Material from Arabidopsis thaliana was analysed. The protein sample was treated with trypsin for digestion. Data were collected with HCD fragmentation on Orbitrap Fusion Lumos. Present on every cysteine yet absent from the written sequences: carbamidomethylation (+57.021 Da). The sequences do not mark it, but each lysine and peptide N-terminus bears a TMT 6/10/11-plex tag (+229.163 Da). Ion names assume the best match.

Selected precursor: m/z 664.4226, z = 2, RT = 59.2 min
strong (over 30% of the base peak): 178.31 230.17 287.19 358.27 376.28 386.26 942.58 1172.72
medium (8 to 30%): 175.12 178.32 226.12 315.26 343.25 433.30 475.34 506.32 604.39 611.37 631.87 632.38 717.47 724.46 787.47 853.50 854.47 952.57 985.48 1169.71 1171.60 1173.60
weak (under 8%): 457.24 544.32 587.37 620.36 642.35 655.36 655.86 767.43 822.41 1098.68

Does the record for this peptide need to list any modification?
No, none.

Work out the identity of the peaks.
376.28 (y1+); 475.34 (y2+); 604.39 (y3+); 717.47 (y4+); 942.58 (y6+); 287.19 (b1+); 386.26 (b2+); 611.37 (b4+); 724.46 (b5+); 853.50 (b6+); 952.57 (b7+); 358.27 (a2+); 226.12 (int. PQ); 230.17 (whole tag)

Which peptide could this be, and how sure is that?
GVPQIEVK, firm, 99%

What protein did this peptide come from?
Heat shock 70 kDa protein 7, chloroplastic (HSP70-7, Q9LTX9), residues 539 to 546; number of other genes with the same peptide: 4.